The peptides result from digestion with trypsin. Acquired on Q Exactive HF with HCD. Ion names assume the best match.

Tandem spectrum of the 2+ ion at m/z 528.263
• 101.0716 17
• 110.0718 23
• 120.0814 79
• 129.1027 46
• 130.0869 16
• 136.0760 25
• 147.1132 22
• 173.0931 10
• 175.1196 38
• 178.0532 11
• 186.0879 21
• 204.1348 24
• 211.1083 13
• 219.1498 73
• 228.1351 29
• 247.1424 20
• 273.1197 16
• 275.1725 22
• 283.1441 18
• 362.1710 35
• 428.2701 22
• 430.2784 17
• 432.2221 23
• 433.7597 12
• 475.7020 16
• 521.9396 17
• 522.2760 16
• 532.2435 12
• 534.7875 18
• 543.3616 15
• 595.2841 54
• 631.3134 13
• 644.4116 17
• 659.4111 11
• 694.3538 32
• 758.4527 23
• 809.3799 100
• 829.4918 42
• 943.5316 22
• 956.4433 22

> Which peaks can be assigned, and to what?
175.1196,y1 +R
432.2221,y4 +AGE
595.2841,y5 +Y
694.3538,y6 +V
809.3799,y7 +D
956.4433,y8 +F
247.1424,b2 +VF
362.1710,b3 +D
219.1498,a2
120.0814,F immonium
136.0760,Y immonium

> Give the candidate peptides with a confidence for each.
{"VFDVYAGER": "99%"}

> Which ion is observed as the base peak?
Identity of m/z 809.3799: y7 - the last 7 residues (DVYAGER), charge 1+.